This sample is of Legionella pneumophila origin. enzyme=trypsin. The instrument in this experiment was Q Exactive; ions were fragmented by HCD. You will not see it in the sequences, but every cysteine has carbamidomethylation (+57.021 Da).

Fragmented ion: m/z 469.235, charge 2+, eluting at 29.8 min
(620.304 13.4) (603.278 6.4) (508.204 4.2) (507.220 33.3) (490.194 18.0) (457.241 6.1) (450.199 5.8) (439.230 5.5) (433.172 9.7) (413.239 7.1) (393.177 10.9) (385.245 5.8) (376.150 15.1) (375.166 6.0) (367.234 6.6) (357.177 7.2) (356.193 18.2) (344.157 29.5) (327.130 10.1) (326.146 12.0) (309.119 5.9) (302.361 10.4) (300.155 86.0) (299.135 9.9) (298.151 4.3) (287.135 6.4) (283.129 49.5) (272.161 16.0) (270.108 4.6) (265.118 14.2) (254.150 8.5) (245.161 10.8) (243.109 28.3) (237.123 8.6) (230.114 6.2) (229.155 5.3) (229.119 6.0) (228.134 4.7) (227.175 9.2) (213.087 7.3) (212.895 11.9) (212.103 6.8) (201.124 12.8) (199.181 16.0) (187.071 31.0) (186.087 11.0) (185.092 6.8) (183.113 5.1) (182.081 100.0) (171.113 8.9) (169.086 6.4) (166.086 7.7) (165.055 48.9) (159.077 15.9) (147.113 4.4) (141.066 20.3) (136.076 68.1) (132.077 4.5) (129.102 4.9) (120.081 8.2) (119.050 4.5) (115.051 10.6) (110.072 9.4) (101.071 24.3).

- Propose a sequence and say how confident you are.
  #1 ADILGGQTY (confidence 0.98)

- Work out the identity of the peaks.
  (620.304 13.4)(y6-18) (603.278 6.4)(?) (508.204 4.2)(y5-17) (507.220 33.3)(y5-18) (490.194 18.0)(?) (457.241 6.1)(?) (450.199 5.8)(y4-18) (439.230 5.5)(?) (433.172 9.7)(?) (413.239 7.1)(b4) (393.177 10.9)(y3-18) (385.245 5.8)(a4) (376.150 15.1)(?) (375.166 6.0)(?) (367.234 6.6)(?) (357.177 7.2)(?) (356.193 18.2)(int LGGQ) (344.157 29.5)(int GGQT) (327.130 10.1)(?) (326.146 12.0)(?) (309.119 5.9)(?) (302.361 10.4)(?) (300.155 86.0)(b3) (299.135 9.9)(?) (298.151 4.3)(?) (287.135 6.4)(int GQT) (283.129 49.5)(y2) (272.161 16.0)(a3) (270.108 4.6)(?) (265.118 14.2)(y2-18) (254.150 8.5)(?) (245.161 10.8)(?) (243.109 28.3)(int GGQ) (237.123 8.6)(?) (230.114 6.2)(int QT) (229.155 5.3)(?) (229.119 6.0)(int DI) (228.134 4.7)(int LGG) (227.175 9.2)(int IL) (213.087 7.3)(?) (212.895 11.9)(?) (212.103 6.8)(int QT-18) (201.124 12.8)(int DI-28) (199.181 16.0)(int IL-28) (187.071 31.0)(b2) (186.087 11.0)(int GQ) (185.092 6.8)(?) (183.113 5.1)(?) (182.081 100.0)(y1) (171.113 8.9)(int LG) (169.086 6.4)(?) (166.086 7.7)(?) (165.055 48.9)(?) (159.077 15.9)(a2) (147.113 4.4)(?) (141.066 20.3)(?) (136.076 68.1)(imm. Y) (132.077 4.5)(?) (129.102 4.9)(?) (120.081 8.2)(?) (119.050 4.5)(?) (115.051 10.6)(int GG) (110.072 9.4)(?) (101.071 24.3)(imm. Q).

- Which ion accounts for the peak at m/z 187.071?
  What appears at m/z 187.071 is b2, namely the first 2 residues (AD), charge 1+.

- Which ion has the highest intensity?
  Peak at m/z 182.081, assigned y1: the last residue (Y), charge 1+.

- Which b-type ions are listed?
  b2, b3 and b4.